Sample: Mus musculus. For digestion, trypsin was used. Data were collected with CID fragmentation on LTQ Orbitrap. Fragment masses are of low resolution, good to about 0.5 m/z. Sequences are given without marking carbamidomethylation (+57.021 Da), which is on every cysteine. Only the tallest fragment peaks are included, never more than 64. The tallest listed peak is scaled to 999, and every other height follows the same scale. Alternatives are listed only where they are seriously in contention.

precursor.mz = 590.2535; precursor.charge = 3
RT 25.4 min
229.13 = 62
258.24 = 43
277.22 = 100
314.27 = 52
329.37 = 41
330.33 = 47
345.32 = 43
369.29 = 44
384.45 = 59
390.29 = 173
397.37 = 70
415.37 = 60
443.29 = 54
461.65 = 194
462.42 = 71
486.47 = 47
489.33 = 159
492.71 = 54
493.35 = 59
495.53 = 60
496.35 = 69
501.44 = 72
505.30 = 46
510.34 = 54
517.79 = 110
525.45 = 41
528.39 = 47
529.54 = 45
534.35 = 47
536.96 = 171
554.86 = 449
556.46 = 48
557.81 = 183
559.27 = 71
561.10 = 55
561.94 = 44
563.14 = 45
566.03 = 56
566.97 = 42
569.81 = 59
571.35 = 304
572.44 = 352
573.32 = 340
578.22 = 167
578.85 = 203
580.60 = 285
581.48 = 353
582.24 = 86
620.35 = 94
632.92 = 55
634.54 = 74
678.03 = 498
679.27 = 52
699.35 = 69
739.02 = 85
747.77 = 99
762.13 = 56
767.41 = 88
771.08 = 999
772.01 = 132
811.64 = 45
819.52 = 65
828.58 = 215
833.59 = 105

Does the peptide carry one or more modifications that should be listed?
The answer is no.

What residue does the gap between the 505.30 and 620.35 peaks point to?
It works out to 115.05, which fits aspartate (D) (residue mass 115.03).

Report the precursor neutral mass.
The calculation (m/z − 1.00728) × 3 returns 1767.739 Da.

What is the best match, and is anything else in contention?
LDGESDKEQFDDDQK 99%

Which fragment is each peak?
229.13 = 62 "b2"
258.24 = 43 "?"
277.22 = 100 "?"
314.27 = 52 "?"
329.37 = 41 "?"
330.33 = 47 "?"
345.32 = 43 "?"
369.29 = 44 "?"
384.45 = 59 "?"
390.29 = 173 "y3"
397.37 = 70 "?"
415.37 = 60 "b4"
443.29 = 54 "?"
461.65 = 194 "?"
462.42 = 71 "?"
486.47 = 47 "?"
489.33 = 159 "?"
492.71 = 54 "?"
493.35 = 59 "?"
495.53 = 60 "?"
496.35 = 69 "?"
501.44 = 72 "?"
505.30 = 46 "y4"
510.34 = 54 "?"
517.79 = 110 "?"
525.45 = 41 "?"
528.39 = 47 "?"
529.54 = 45 "?"
534.35 = 47 "?"
536.96 = 171 "?"
554.86 = 449 "?"
556.46 = 48 "?"
557.81 = 183 "?"
559.27 = 71 "?"
561.10 = 55 "?"
561.94 = 44 "?"
563.14 = 45 "?"
566.03 = 56 "?"
566.97 = 42 "?"
569.81 = 59 "?"
571.35 = 304 "?"
572.44 = 352 "?"
573.32 = 340 "?"
578.22 = 167 "?"
578.85 = 203 "?"
580.60 = 285 "?"
581.48 = 353 "?"
582.24 = 86 "?"
620.35 = 94 "y5"
632.92 = 55 "b11++"
634.54 = 74 "y10++"
678.03 = 498 "y11++"
679.27 = 52 "?"
699.35 = 69 "?"
739.02 = 85 "b13-H2O++"
747.77 = 99 "b13++"
762.13 = 56 "?"
767.41 = 88 "y6"
771.08 = 999 "y13++"
772.01 = 132 "?"
811.64 = 45 "?"
819.52 = 65 "?"
828.58 = 215 "y14++"
833.59 = 105 "?"

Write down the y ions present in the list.
y3, y4, y5, y6, y10, y11, y13 and y14.

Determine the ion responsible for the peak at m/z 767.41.
m/z 767.41 is assigned as y6, that is, the last 6 residues (FDDDQK), charge 1+.

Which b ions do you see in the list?
b2, b4, b11 and b13.